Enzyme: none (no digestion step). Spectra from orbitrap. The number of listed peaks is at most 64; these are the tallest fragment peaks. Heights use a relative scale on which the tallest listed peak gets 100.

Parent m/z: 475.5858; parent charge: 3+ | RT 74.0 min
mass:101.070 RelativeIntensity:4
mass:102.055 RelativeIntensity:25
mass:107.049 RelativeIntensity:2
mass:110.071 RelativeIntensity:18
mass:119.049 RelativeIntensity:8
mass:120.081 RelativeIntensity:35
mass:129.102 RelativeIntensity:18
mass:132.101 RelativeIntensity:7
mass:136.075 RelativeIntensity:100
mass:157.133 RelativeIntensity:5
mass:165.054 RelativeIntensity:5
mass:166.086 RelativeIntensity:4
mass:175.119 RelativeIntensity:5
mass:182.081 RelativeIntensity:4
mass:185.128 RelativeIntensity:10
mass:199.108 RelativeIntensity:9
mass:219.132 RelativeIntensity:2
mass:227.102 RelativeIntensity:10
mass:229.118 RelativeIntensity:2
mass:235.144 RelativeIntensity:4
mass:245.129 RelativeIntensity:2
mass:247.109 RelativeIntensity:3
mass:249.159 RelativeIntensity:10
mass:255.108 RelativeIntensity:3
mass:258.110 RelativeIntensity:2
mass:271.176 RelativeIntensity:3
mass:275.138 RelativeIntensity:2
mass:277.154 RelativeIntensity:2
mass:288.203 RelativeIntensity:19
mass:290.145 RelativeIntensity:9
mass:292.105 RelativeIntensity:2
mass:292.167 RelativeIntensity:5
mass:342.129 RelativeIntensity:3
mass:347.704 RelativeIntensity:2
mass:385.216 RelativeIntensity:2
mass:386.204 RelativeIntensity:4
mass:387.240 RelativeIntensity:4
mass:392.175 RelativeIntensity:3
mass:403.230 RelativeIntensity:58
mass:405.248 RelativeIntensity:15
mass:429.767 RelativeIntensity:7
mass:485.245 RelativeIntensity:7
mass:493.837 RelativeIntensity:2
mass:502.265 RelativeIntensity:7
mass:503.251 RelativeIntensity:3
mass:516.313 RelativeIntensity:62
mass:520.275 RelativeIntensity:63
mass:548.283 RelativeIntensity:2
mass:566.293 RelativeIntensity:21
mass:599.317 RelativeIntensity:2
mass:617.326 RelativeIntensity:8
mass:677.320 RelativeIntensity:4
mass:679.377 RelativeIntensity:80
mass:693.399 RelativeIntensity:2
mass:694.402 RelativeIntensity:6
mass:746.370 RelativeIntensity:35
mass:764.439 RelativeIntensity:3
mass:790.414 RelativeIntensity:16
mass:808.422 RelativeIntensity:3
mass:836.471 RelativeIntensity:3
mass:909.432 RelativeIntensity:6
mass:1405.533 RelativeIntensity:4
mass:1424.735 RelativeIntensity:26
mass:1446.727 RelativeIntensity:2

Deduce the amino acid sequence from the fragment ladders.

Precursor (3+) at m/z 475.5858: neutral mass 1423.736 Da.

Start at 19.018 (water plus a proton) and follow the y series from the C-terminus:
y1 132.101: +113.083 = L/I
y2 288.203: +156.102 = R
y3 403.230: +115.027 = D
y4 516.313: +113.083 = L/I
y5 679.377: +163.064 = Y
y6 808.422: +129.045 = E
Step from the final y ion to the whole peptide (MH+): 616.32 = a stretch of undetermined residues

Start at 1.007 (a proton) and follow the b series from the N-terminus:
b2 292.167: +291.160 = possibly K + Y
b3 405.248: +113.081 = L/I
b4 520.275: +115.027 = D
b5 617.326: +97.051 = P
b6 746.370: +129.044 = E
b7 909.432: +163.062 = Y

From these steps alone: [291.160]LDPEYLDRL. Leu and Ile weigh the same, so both are written L.

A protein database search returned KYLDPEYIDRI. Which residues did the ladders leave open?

291.160 Da is KY, whose residues add up to 291.158.
Its calculated mass is 1423.735 Da, and the precursor gives 1423.736.

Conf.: 0.99
Annotated peaks: 102.06 imm E, 132.10 y1, 136.08 imm Y, 199.11 int(PE-CO), 227.10 int(PE), 229.12 int(LD), 249.16 int(YL-CO), 271.18 y2-NH3, 275.14 b2-NH3, 277.15 int(YL), 288.20 y2, 292.17 b2, 342.13 int(DPE), 385.22 y3-H2O, 386.20 y3-NH3, 387.24 b3-H2O, 403.23 y3, 405.25 b3, 502.27 b4-H2O, 503.25 b4-NH3, 516.31 y4, 520.28 b4, 548.28 int(YIDR), 599.32 b5-H2O, 617.33 b5, 679.38 y5, 746.37 b6, 790.41 y6-H2O, 808.42 y6, 909.43 b7, 1424.74 precursor